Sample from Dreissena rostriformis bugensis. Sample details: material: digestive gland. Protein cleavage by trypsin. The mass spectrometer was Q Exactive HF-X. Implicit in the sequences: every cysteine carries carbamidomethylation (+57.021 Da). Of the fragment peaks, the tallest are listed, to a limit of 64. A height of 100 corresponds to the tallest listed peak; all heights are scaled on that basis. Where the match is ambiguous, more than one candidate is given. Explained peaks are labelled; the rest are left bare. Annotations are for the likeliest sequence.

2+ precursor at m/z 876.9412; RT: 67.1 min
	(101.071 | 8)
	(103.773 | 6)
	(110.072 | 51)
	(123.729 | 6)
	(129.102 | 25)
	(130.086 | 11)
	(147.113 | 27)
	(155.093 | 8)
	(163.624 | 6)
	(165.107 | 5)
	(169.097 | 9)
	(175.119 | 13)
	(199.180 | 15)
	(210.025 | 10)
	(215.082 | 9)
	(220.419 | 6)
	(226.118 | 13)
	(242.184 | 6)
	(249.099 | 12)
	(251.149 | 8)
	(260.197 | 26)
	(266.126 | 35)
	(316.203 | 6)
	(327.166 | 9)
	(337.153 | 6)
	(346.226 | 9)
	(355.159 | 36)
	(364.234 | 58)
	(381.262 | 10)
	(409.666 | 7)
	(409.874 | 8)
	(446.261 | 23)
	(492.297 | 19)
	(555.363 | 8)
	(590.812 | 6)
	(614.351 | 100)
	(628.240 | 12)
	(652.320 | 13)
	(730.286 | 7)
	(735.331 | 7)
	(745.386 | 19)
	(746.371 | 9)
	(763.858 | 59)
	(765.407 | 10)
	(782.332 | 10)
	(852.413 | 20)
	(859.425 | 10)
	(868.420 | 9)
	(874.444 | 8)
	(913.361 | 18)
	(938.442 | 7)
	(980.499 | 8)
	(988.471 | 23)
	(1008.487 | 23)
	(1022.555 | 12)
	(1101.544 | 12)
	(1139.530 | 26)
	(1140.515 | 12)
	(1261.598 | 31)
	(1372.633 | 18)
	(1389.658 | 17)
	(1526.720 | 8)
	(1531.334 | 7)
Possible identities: none found